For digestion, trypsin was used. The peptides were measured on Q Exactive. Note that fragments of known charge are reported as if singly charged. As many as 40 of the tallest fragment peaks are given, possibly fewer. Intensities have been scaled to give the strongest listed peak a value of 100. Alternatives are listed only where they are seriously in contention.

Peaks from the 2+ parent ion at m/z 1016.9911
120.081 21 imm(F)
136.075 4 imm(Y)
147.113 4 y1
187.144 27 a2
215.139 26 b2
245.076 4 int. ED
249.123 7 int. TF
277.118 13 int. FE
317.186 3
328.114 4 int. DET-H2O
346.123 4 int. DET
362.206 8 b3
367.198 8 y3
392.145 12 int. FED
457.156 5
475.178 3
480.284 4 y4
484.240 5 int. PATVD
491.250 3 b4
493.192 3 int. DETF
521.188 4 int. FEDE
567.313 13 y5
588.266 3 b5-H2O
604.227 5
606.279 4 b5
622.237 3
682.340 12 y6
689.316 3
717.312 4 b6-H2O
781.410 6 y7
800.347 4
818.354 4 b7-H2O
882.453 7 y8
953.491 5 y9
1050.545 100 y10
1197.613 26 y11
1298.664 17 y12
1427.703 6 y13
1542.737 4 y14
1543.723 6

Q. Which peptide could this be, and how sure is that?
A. TLFEDETFPATVDSLGYK 99%

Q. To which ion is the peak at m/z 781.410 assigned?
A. The signal at m/z 781.410 corresponds to y7, namely the last 7 residues (VDSLGYK), charge 1+.

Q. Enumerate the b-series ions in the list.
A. b2, b3, b4 and b5.

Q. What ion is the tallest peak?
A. The ion y10 gives the peak at m/z 1050.545; it corresponds to the last 10 residues (PATVDSLGYK), charge 1+.

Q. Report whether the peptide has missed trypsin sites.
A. None were missed.